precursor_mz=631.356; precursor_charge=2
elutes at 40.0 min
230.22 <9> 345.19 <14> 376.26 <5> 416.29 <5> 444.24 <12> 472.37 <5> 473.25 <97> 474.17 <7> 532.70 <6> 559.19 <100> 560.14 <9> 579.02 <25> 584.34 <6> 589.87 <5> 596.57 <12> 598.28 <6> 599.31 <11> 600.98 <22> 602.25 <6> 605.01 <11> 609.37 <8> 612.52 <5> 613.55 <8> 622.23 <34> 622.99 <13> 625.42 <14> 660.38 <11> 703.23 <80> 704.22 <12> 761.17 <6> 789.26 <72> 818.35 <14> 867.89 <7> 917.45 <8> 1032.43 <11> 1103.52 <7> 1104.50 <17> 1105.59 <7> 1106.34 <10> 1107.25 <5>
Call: [TMT6plex]-DVDTEPK[TMT6plex], 99%
Modifications: a TMT 6/10/11-plex tag on the N-terminus and a TMT 6/10/11-plex tag on K7
Elemental formula: C49[13C]8H94N10[15N]2O19
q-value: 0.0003
Taxon: Mus musculus
Fragment matches:
376.26: y1
473.25: y2
602.25: y3
703.23: y4
818.35: y5
917.45: y6
345.19: b1
444.24: b2
559.19: b3
660.38: b4
789.26: b5
584.34: y3-H2O
416.29: a2
622.23: prec-H2O++
474.17: y2 iso1
560.14: b3 iso1
704.22: y4 iso1

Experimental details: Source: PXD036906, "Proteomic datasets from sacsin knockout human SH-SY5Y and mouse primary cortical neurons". The sample comes from Mus musculus. Digested with trypsin. The method of fragmentation was CID. Fragments were measured at unit resolution, so match them within 0.5 m/z.